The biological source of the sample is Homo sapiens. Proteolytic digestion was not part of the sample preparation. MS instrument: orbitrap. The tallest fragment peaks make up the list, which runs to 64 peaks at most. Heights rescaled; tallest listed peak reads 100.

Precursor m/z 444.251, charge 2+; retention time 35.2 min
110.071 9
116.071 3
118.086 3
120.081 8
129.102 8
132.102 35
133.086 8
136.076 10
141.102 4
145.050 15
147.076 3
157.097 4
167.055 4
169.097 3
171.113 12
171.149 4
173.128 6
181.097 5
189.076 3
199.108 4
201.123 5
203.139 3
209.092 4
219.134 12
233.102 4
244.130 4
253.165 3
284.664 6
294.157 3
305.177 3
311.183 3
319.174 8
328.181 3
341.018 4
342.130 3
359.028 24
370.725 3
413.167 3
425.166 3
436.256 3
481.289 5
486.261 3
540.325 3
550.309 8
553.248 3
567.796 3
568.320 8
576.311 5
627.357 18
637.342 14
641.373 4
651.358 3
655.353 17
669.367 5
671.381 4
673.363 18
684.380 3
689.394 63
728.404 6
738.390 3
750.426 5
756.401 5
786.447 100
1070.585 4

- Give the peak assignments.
  y1 +L 132.102 | y2 +S 219.134 | y7 689.394 | y8 +P 786.447 | b2 +TP 199.108 | b7 669.367 | b8 +S 756.401 | y2-H2O 201.123 | y7-H2O 671.381 | b2-H2O 181.097 | b7-H2O 651.358 | b8-H2O 738.390 | a2 171.113 | a7 641.373 | a8 728.404 | int. PGR 311.183 | int. PGRLG 481.289 | int. PGRLGS 568.320

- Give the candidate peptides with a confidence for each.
  TPGRLGSSL
Certainty: 99%